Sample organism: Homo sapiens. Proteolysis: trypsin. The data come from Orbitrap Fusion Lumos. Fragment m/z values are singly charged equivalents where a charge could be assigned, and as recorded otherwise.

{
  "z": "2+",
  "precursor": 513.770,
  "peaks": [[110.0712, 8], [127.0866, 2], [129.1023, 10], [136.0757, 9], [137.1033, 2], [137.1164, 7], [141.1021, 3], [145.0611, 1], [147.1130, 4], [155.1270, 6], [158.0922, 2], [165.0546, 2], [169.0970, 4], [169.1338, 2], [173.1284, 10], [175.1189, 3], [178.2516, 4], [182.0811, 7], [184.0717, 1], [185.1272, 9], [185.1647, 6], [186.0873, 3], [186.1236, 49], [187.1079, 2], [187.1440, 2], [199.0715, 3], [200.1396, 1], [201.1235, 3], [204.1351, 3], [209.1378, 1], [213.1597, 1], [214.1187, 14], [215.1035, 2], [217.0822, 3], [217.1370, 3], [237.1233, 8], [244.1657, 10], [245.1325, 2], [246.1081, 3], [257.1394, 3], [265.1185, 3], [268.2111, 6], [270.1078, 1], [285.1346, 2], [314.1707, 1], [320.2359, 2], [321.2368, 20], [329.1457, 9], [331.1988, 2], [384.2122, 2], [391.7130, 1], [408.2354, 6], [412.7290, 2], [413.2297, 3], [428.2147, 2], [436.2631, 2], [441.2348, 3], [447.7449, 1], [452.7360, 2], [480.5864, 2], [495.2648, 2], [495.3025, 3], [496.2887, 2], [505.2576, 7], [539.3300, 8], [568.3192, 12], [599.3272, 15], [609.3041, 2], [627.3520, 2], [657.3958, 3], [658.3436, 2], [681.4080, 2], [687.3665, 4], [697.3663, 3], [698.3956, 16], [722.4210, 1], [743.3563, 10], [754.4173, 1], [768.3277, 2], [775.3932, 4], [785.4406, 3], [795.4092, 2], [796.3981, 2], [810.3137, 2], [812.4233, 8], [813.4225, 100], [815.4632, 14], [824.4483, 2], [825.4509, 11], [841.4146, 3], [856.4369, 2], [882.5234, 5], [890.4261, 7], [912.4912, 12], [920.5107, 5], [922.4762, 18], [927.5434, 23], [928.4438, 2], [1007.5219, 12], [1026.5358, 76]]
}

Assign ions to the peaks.
813.4225 (y(6)); 1026.5358 (prec); 186.1236 (a(2)); 321.2368 (y(2)); 698.3956 (y(5)); 599.3272 (y(4)); 214.1187 (b(2)); 912.4912 (y(7)); 136.0757 (imm(Y)); 329.1457 (b(3)); 185.1272 (y(1)); 505.2576 (prec-17^2+); 428.2147 (b(4)); 795.4092 (y(6)-18); 436.2631 (y(3)); 796.3981 (y(6)-17); 314.1707 (internal VDV); 447.7449 (y(7)-18^2+)

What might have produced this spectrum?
{"NVDVYDK(+8)R(+10)": 0.99}

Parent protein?
Eukaryotic translation initiation factor 4 gamma 2 (EIF4G2, P78344), residues 181 to 188.

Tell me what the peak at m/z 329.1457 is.
Peak m/z 329.1457 -> b(3): the first 3 residues (NVD), charge 1+.

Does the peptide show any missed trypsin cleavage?
No, none.

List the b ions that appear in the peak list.
b2, b3 and b4.